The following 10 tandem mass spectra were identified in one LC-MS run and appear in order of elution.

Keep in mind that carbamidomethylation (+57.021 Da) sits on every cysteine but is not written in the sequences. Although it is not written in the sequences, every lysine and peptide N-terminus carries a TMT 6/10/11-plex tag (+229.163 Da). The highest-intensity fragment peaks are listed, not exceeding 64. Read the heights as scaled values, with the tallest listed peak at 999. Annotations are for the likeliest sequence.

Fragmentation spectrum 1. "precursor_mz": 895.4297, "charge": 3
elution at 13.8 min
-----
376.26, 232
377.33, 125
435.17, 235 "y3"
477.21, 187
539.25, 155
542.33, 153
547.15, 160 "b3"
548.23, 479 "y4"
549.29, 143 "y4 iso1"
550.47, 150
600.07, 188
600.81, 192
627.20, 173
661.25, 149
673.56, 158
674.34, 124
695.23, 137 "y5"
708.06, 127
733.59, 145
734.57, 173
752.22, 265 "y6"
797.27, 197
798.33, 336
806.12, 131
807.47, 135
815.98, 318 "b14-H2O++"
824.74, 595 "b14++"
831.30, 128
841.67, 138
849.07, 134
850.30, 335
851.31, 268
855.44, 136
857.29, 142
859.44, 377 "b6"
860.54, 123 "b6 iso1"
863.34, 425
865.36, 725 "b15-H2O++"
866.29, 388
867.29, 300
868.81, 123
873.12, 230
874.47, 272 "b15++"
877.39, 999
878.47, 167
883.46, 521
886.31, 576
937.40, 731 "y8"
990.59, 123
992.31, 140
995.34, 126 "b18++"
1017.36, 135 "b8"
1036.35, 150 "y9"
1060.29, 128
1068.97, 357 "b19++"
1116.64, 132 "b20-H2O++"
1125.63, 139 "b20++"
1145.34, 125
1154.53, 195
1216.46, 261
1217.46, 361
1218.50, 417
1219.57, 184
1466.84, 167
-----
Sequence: TTDPSQSAQNSSNTVANGFLMER - 99%
Chemical formula: C107[13C]4H179N32[15N]O42S | Species: Homo sapiens | Order not fixed by the main ion series: T1-D3, P4-Q6, S7-A8, Q9-T14, A16-N17, M21-R23

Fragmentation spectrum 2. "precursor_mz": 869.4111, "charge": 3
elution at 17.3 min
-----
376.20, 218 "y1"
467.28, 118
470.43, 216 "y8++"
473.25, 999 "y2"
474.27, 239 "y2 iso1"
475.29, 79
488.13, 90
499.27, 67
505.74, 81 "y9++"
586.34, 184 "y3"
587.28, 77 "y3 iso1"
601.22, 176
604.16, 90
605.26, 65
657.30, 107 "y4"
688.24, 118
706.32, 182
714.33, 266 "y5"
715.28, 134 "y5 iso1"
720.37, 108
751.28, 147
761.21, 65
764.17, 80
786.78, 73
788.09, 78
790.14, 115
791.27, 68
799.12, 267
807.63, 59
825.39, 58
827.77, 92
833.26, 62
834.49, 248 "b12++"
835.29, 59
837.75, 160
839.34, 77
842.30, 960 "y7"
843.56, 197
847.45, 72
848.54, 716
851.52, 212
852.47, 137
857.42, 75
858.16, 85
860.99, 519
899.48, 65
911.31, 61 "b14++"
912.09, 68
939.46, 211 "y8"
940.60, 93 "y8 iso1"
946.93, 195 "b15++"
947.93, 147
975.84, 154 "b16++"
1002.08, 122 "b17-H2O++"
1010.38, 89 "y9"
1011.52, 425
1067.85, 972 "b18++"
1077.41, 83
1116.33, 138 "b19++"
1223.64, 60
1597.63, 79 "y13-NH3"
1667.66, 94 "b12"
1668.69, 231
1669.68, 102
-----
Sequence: DNDSESDYM(ox)FM(ox)APGAGAIPK - 99%
Chemical formula: C106[13C]8H174N24[15N]2O39S2 | Species: Homo sapiens | Order not fixed by the main ion series: D1-M11

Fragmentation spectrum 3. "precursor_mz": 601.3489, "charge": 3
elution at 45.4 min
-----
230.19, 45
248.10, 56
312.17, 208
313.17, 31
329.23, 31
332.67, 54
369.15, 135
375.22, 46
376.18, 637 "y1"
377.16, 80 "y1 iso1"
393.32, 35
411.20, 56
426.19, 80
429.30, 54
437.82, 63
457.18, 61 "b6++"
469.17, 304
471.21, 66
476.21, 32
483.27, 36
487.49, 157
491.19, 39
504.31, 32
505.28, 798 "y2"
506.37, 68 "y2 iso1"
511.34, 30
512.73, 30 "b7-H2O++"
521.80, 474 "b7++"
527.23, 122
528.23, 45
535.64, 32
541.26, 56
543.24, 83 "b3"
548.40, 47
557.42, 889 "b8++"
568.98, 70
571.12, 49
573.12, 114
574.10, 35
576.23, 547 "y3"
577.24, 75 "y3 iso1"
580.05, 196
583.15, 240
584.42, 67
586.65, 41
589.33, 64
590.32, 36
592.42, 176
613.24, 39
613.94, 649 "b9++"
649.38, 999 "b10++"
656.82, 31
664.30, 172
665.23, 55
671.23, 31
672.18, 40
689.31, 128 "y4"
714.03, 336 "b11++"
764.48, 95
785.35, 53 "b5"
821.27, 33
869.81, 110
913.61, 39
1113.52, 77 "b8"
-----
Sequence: ALEELQEALAEK - 99%
Chemical formula: C74[13C]8H138N16[15N]2O26 | Species: Homo sapiens | Order not fixed by the main ion series: A1-E3, E4-L5

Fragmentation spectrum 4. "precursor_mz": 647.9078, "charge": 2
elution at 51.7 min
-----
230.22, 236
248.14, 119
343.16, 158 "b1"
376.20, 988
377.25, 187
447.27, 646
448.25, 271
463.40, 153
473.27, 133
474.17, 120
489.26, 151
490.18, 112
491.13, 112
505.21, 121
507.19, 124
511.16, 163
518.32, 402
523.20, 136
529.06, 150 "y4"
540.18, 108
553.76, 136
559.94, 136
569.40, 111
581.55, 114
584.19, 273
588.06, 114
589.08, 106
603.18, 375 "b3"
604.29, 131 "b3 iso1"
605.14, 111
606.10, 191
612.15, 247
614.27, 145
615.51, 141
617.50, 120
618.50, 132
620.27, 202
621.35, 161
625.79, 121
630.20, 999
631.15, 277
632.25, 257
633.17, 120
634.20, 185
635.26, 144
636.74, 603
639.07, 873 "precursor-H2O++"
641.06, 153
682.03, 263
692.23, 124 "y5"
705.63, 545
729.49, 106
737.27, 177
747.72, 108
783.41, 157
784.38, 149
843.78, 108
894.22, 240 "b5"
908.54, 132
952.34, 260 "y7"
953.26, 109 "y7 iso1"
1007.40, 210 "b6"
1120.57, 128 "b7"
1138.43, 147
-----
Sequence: LFLYQILR - 90%
Chemical formula: C61[13C]4H104N13[15N]O13 | Species: Homo sapiens | Order not fixed by the main ion series: F2-L3

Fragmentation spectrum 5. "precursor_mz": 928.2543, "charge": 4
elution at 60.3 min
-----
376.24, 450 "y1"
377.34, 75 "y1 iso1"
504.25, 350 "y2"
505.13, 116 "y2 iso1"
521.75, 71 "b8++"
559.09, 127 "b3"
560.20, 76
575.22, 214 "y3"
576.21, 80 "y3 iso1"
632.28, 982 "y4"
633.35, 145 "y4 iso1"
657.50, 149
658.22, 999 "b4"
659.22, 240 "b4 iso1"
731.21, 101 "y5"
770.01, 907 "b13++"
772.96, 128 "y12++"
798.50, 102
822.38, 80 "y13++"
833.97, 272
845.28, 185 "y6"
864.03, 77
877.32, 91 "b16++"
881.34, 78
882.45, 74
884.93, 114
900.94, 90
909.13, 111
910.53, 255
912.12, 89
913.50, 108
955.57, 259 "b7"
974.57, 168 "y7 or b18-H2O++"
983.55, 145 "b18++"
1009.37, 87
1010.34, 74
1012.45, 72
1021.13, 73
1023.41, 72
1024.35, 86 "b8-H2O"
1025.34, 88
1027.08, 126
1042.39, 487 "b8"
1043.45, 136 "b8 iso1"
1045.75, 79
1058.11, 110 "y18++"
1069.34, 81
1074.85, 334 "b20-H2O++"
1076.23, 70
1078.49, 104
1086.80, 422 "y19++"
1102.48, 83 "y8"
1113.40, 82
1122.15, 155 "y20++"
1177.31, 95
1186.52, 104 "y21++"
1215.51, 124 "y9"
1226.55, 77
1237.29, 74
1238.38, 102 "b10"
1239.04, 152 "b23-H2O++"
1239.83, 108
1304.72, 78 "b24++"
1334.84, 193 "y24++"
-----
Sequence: EEAVPEASPVTQAGASVITVETVIQENVGAQK - 99%
Chemical formula: C155[13C]8H271N39[15N]2O56 | Species: Homo sapiens | Order not fixed by the main ion series: E1-A3, P5-A7, P9-V10, A15-S16, V17-I18, E21-V23, Q25-E26

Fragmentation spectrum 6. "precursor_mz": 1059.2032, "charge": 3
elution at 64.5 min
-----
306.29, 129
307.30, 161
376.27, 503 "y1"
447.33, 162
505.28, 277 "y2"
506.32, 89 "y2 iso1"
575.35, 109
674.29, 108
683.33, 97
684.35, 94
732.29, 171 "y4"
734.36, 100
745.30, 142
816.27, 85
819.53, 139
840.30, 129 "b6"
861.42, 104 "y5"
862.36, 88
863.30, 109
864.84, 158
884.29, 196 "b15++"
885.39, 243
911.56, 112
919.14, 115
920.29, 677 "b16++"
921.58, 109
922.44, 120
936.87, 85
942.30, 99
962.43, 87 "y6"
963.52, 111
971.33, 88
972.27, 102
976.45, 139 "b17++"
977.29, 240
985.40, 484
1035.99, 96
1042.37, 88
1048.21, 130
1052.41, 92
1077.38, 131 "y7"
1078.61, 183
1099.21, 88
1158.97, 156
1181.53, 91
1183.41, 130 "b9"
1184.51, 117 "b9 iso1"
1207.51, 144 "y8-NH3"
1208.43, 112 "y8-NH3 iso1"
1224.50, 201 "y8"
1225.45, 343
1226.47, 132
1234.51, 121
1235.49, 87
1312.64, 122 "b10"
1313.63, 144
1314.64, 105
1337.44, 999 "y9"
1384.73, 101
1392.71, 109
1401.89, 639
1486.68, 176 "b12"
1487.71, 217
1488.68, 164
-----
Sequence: SSSFSDTLEESSPIAAIFDTENLEK - 99%
Chemical formula: C133[13C]8H221N29[15N]2O51 | Species: Homo sapiens | Order not fixed by the main ion series: S1-D6, T7-E9, P13-A15, N22-L23

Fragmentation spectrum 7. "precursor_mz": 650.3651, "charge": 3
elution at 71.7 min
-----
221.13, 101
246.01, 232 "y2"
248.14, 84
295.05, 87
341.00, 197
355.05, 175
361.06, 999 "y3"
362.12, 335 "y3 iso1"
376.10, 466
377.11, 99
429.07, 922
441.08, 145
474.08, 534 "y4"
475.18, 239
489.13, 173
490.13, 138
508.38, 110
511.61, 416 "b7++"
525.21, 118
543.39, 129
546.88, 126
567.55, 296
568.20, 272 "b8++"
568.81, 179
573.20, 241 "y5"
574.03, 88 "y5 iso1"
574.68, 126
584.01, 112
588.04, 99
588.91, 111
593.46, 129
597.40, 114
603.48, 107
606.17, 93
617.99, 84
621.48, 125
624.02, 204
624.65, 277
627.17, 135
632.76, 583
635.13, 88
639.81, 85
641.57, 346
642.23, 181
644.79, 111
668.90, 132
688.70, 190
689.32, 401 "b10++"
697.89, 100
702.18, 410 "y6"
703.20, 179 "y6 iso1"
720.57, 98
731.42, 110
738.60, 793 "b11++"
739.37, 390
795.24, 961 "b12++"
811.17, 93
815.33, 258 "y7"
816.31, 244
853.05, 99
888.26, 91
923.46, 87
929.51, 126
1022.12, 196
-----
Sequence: VVEYSDVILEVLDAR - 99%
Chemical formula: C85[13C]4H146N19[15N]O28 | Species: Homo sapiens | Order not fixed by the main ion series: V1-V7, A14-R15

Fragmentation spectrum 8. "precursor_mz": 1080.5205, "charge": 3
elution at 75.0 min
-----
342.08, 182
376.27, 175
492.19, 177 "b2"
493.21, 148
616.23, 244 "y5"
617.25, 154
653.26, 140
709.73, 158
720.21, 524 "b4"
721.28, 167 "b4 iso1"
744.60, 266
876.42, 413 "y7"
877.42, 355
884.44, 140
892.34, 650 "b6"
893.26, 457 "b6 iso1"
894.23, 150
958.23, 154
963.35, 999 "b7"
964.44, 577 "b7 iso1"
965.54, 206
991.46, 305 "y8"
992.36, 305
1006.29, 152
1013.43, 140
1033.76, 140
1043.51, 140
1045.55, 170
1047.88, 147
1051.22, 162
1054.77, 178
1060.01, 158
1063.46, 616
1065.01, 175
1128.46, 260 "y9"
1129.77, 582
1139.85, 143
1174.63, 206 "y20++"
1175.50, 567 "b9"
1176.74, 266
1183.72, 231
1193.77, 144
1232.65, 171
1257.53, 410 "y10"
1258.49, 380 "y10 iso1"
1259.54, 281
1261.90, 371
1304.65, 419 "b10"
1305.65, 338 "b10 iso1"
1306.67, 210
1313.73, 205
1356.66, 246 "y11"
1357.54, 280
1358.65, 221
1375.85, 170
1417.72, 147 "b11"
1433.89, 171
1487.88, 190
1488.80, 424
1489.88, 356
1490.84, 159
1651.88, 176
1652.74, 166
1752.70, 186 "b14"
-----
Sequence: FDLDGDAPDEIATYMVEHDFILQAER - 99%
Chemical formula: C141[13C]4H216N33[15N]O48S | Species: Homo sapiens | Order not fixed by the main ion series: F1-D2, L3-D4, G5-D6, P8-D9, A12-Y14, F20-I21, L22-R26

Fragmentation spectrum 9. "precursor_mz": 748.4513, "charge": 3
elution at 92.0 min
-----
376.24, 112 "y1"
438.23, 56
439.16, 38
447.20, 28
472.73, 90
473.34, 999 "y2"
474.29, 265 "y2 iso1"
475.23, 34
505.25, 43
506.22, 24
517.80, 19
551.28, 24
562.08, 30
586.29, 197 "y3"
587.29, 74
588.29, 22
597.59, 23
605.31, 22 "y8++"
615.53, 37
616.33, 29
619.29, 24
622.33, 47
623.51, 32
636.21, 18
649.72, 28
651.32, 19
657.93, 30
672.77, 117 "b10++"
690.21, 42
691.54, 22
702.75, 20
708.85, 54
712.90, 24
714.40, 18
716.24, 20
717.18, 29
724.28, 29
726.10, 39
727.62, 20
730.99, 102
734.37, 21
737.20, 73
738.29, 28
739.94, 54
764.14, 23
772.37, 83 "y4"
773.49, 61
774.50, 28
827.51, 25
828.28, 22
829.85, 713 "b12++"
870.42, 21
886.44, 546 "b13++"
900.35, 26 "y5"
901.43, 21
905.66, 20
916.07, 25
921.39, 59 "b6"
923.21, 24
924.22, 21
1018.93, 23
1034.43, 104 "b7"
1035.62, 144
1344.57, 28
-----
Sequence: NM(ox)ILGFLPVLQWLPK - 99%
Chemical formula: C103[13C]8H177N21[15N]2O23S | Species: Homo sapiens | Order not fixed by the main ion series: N1-F6, P8-L10

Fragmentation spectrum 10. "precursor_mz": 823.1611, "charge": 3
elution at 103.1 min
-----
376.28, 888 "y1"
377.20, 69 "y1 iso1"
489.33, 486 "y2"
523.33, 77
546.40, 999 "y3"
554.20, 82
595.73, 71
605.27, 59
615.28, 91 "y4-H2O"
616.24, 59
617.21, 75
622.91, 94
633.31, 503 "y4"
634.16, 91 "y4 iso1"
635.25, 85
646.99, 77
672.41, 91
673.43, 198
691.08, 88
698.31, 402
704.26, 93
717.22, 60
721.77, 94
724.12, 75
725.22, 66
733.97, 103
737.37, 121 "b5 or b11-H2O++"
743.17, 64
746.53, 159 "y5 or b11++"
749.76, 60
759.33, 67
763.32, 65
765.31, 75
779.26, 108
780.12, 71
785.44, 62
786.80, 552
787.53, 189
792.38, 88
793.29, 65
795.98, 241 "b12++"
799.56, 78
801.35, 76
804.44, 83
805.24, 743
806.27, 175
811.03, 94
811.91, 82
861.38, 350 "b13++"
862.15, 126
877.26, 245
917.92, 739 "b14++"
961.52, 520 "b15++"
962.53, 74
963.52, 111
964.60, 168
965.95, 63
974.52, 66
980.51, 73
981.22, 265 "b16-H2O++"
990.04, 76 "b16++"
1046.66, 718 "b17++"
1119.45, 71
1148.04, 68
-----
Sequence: ALLLPDYYLVTVMLSGIK - 90%
Chemical formula: C112[13C]8H197N21[15N]2O29S | Species: Homo sapiens | Order not fixed by the main ion series: A1-V12

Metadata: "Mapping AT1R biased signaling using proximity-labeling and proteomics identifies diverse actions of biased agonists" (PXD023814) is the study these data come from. The sample was obtained from Homo sapiens. Experimental condition: material: cells (streptavidin-enriched proximity-labeled proteins); genotype: doxycycline-inducible AT1R-APEX overexpression; extract: biotin-streptavidin enrichment; method: TMT multiplexed labeling, Orbitrap. Protein digestion was performed with trypsin. Fragmentation was carried out by CID. MS2 resolution: low (0.5 m/z tolerance).